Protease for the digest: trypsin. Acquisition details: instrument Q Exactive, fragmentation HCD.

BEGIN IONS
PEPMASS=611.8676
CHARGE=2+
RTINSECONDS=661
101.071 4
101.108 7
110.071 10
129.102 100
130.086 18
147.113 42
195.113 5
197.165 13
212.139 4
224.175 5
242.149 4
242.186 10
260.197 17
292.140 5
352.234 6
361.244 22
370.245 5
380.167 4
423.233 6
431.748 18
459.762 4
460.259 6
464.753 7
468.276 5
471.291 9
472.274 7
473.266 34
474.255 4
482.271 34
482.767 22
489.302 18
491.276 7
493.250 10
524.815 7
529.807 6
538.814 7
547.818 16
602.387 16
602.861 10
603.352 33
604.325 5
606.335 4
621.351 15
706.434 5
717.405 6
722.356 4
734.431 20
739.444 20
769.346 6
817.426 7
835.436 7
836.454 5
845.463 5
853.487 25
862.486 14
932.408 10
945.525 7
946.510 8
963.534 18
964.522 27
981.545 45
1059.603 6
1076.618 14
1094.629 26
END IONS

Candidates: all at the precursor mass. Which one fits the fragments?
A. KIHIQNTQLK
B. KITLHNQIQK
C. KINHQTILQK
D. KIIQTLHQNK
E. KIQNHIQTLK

It is E, KIQNHIQTLK. Series b and y, matched ions: 14 for A, 8 for B, 10 for C, 8 for D and 21 for E.

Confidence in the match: 0.99
Fragment assignments: [(101.071, "immonium Q"), (101.108, "a1"), (110.071, "immonium H"), (129.102, "y1-H2O"), (130.086, "y1-NH3"), (147.113, "y1"), (224.175, "b2-H2O"), (242.149, "internal IQ"), (242.186, "b2"), (260.197, "y2"), (352.234, "b3-H2O"), (361.244, "y3"), (370.245, "b3"), (380.167, "internal QNH"), (423.233, "b7-NH3++"), (431.748, "b7++"), (471.291, "y4-H2O"), (472.274, "y4-NH3"), (473.266, "b8-H2O++"), (482.271, "b8++"), (482.767, "y8-NH3++"), (489.302, "y4"), (491.276, "y8++"), (493.250, "internal IQNH"), (529.807, "b9-H2O++"), (538.814, "b9++"), (547.818, "y9++"), (602.387, "y5"), (602.861, "prec-H2O++"), (603.352, "prec-NH3++"), (604.325, "b5-NH3"), (621.351, "b5"), (706.434, "a6"), (717.405, "b6-NH3"), (734.431, "b6"), (739.444, "y6"), (836.454, "y7-NH3"), (845.463, "b7-NH3"), (853.487, "y7"), (862.486, "b7"), (945.525, "b8-H2O"), (946.510, "b8-NH3"), (963.534, "b8"), (964.522, "y8-NH3"), (981.545, "y8"), (1076.618, "b9"), (1094.629, "y9")]